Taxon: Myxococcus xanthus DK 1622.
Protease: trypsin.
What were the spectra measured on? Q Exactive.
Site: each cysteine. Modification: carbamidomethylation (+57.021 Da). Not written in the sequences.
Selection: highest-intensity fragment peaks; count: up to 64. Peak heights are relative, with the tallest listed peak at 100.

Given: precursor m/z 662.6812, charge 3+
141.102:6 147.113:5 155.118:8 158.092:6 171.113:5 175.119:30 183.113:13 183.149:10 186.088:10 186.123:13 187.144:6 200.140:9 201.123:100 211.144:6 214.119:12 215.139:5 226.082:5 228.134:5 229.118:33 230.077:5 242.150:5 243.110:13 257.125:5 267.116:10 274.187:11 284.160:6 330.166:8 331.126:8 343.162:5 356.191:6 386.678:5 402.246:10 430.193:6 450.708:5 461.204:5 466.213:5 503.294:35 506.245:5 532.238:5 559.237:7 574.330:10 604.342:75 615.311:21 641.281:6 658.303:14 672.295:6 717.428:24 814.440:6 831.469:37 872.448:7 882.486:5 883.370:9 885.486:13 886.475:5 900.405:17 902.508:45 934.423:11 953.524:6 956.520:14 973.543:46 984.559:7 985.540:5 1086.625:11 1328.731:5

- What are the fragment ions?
  175.119 -> y1, 274.187 -> y2, 402.246 -> y3, 503.294 -> y4, 604.342 -> y5, 717.428 -> y6, 831.469 -> y7, 902.508 -> y8, 973.543 -> y9, 1086.625 -> y10, 1328.731 -> y12, 229.118 -> b2, 330.166 -> b3, 559.237 -> b5, 658.303 -> b6, 900.405 -> b8, 158.092 -> y1-NH3, 814.440 -> y7-NH3, 885.486 -> y8-NH3, 956.520 -> y9-NH3, 641.281 -> b6-NH3, 201.123 -> a2, 186.088 -> internal AN, 186.123 -> internal NV-CO, 187.144 -> internal LT-CO, 200.140 -> internal NL-CO, 214.119 -> internal NV, 215.139 -> internal LT, 228.134 -> internal NL, 230.077 -> internal DN, 242.150 -> internal QL, 243.110 -> internal NQ, 257.125 -> internal AAN, 331.126 -> internal TDN, 356.191 -> internal NQL, 430.193 -> internal TDNV

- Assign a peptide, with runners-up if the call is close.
  DLTDNVNQLAANLTTQVR
Chance of being right: 99%

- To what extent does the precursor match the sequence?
  Calculated m/z 662.6799 implies an error of +2.0 ppm.

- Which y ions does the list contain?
  y1, y2, y3, y4, y5, y6, y7, y8, y9, y10 and y12.

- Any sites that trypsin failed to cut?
  No missed cleavages.

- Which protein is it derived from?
  histidine kinase (MXAN_0712, Q1DEE3), residues 940 to 957.